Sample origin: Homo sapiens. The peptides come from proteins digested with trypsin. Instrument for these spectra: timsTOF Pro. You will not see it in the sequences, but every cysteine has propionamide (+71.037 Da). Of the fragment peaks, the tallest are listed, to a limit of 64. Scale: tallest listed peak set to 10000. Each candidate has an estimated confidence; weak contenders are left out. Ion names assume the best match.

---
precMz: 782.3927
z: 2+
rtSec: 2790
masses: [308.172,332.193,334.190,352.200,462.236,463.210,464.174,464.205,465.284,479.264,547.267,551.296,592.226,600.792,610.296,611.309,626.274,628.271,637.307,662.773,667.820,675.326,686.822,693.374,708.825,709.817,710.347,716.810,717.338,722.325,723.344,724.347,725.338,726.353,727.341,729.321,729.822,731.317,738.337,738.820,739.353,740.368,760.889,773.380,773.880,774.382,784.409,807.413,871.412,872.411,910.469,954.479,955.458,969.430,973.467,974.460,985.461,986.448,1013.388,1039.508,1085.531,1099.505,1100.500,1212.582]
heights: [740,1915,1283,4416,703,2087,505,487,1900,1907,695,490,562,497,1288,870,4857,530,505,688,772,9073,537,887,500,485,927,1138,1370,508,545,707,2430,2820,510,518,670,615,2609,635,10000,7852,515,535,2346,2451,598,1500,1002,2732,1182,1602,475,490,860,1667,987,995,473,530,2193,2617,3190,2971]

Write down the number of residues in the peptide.
Residues: 13.

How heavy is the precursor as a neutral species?
Computed: 1562.771 Da. Method: (m/z − 1.00728) × 2.

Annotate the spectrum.
332.193 -> y3 +GQK | 479.264 -> y4 +F | 610.296 -> y5 +M | 871.412 -> y7 +NF | 985.461 -> y8 +N | 1099.505 -> y9 +N | 1212.582 -> y10 +L | 675.326 -> y11^2 +H | 352.200 -> b3 +ITH | 465.284 -> b4 +L | 693.374 -> b6 +NN | 807.413 -> b7 +N | 954.479 -> b8 +F | 1085.531 -> b9 +M | 462.236 -> y4-NH3 | 717.338 -> y12-NH3^2 | 334.190 -> b3-H2O | 773.380 -> precursor-H2O^2 | 773.880 -> precursor-NH3^2 | 774.382 -> precursor-NH3^2 iso1 | 1100.500 -> y9 iso1

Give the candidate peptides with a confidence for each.
ITHLNNNFMFGQK [99%]

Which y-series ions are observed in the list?
y3, y4, y5, y7, y8, y9, y10 and y11.

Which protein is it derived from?
Heterogeneous nuclear ribonucleoprotein L (HNRNPL, P14866), residues 436 to 448.